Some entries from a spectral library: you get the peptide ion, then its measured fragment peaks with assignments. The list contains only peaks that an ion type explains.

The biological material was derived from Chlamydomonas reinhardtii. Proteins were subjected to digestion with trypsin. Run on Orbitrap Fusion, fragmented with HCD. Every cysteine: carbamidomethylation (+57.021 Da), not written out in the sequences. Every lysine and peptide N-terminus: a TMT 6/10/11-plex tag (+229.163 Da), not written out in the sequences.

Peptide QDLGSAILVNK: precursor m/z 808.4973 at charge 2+
1258.749 / 34 "y(10)"
1240.710 / 13 "b(10)"
1143.738 / 32 "y(9)"
1126.672 / 38 "b(9)"
1030.648 / 40 "y(8)"
1027.602 / 44 "b(8)"
914.516 / 55 "b(7)"
886.604 / 15 "y(6)"
815.565 / 21 "y(5)"
801.433 / 52 "b(6)"
799.986 / 52 "precursor-NH3++"
799.492 / 26 "precursor-H2O++"
783.425 / 7 "b(6)-H2O"
773.443 / 10 "a(6)"
730.394 / 28 "b(5)"
702.482 / 41 "y(4)"
643.363 / 19 "b(4)"
589.387 / 41 "y(3)"
586.340 / 33 "b(3)"
490.320 / 53 "y(2)"
473.255 / 81 "b(2)"
376.277 / 40 "y(1)"
358.229 / 28 "b(1)"
330.233 / 12 "a(1)"
230.171 / 100 "intact tag"
Confidence: 0.99

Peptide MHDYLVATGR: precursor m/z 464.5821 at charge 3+
894.468 / 5 "y(8)"
889.447 / 8 "b(5)"
779.443 / 12 "y(7)"
776.359 / 33 "b(4)"
748.365 / 7 "a(4)"
616.379 / 36 "y(6)"
613.298 / 89 "b(3)"
503.294 / 92 "y(5)"
498.272 / 18 "b(2)"
486.273 / 4 "y(5)-NH3"
470.275 / 4 "a(2)"
445.229 / 4 "b(5)++"
404.226 / 70 "y(4)"
388.684 / 37 "b(4)++"
387.200 / 5 "y(4)-NH3"
361.211 / 24 "b(1)"
333.185 / 13 "y(3)"
316.161 / 10 "y(3)-NH3"
307.152 / 100 "b(3)++"
249.639 / 35 "b(2)++"
232.140 / 5 "y(2)"
230.171 / 15 "intact tag"
215.114 / 6 "y(2)-NH3"
175.119 / 16 "y(1)"
171.113 / 4 "VA internal"
158.093 / 9 "y(1)-NH3"
136.076 / 46 "Y immonium"
110.071 / 14 "H immonium"
Confidence: 0.99

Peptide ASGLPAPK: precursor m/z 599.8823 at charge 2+
898.561 / 24 "y(7)"
811.525 / 6 "y(6)"
754.506 / 5 "y(5)"
726.434 / 41 "b(6)"
698.438 / 7 "a(6)"
655.400 / 6 "b(5)"
641.419 / 100 "y(4)"
590.876 / 10 "precursor-H2O++"
558.346 / 87 "b(4)"
530.352 / 34 "a(4)"
473.330 / 88 "y(2)"
445.261 / 38 "b(3)"
388.240 / 12 "b(2)"
376.273 / 13 "y(1)"
301.208 / 20 "b(1)"
273.212 / 9 "a(1)"
230.171 / 52 "intact tag"
Confidence: 0.99